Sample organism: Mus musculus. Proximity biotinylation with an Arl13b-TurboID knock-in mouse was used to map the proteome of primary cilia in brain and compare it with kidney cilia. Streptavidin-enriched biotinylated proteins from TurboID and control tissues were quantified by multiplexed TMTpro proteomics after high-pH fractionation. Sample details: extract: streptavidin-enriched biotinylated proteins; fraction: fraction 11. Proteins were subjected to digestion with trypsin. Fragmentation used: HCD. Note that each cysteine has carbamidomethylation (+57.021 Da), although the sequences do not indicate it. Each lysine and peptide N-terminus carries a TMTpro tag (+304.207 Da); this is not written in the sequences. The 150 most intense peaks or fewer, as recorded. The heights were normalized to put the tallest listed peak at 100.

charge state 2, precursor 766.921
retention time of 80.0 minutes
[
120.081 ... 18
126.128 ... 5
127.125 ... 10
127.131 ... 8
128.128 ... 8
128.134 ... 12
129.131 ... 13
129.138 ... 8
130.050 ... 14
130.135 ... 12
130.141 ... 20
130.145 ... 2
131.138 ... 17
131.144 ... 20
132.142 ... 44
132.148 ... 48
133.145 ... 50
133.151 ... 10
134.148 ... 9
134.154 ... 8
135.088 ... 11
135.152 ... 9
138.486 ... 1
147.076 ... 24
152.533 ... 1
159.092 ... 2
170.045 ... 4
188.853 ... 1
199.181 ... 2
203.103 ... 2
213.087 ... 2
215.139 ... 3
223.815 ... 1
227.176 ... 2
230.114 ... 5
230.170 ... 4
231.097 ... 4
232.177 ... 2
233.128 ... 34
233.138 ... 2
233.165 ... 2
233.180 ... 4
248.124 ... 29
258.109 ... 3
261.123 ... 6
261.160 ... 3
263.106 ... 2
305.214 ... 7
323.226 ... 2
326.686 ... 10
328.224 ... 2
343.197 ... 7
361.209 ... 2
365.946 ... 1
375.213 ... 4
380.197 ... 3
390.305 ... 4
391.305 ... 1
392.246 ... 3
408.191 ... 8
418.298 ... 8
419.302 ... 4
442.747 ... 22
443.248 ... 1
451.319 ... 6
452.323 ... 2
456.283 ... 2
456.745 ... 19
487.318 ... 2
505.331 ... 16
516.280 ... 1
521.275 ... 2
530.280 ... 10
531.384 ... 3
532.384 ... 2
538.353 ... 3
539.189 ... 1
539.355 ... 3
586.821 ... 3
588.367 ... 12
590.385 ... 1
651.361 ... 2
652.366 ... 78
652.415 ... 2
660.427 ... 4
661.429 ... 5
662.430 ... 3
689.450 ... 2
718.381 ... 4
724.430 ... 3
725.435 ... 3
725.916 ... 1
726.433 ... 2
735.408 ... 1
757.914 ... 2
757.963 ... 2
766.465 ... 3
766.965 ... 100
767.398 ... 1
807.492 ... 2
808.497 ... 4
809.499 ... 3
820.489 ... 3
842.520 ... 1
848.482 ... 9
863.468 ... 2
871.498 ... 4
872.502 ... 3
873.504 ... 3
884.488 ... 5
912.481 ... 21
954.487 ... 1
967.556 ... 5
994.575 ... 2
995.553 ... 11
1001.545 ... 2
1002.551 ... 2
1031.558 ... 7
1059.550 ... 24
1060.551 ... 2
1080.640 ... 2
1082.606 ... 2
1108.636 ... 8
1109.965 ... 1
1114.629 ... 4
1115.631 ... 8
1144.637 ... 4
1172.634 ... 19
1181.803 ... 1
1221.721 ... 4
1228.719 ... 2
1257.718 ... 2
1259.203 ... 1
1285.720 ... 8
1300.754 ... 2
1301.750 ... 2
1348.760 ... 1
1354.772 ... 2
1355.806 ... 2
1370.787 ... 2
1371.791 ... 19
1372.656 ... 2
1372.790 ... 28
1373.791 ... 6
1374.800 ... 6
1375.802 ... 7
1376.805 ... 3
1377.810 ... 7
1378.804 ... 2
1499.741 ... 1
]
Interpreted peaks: 120.081 imm F | 126.128 reporter ion | 127.125 reporter ion | 127.131 reporter ion | 128.128 reporter ion | 128.134 reporter ion | 129.131 reporter ion | 129.138 reporter ion | 130.135 reporter ion | 130.141 reporter ion | 130.145 reporter ion | 131.138 reporter ion | 131.144 reporter ion | 132.142 reporter ion | 132.148 reporter ion | 133.145 reporter ion | 133.151 reporter ion | 134.148 reporter ion | 134.154 reporter ion | 135.152 reporter ion | 147.076 y1 | 230.114 y2-H2O | 231.097 y2-NH3 | 248.124 y2 | 305.214 cleaved tag | 328.224 internal-LLT | 343.197 y3-H2O | 361.209 y3 | 392.246 b1 | 408.191 internal-PYF | 456.283 y4-H2O | 487.318 b2-H2O | 505.331 b2 | 521.275 internal-PYFL | 588.367 b3-CH4SO | 652.366 b3 | 735.408 internal-PYFLLT | 757.914 precursor-H2O 2+ | 848.482 b5-CH4SO | 863.468 y7-H2O | 884.488 a5 | 912.481 b5 | 995.553 b6-CH4SO | 1031.558 a6 | 1059.550 b6 | 1060.551 b6 isotope | 1108.636 b7-CH4SO | 1144.637 a7 | 1172.634 b7 | 1221.721 b8-CH4SO | 1257.718 a8 | 1285.720 b8
Ranking:
  SLM(+15.99)PYFLLTQ, very strong
Modified residues: oxidation on M3 | Monoisotopic mass: 1531.8281 Da | Bond coverage: 8 of 9 | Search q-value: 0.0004 | Taxon: Mus musculus | Precursor neutral mass: 1531.827 Da | Specificity: one end was not made by the enzyme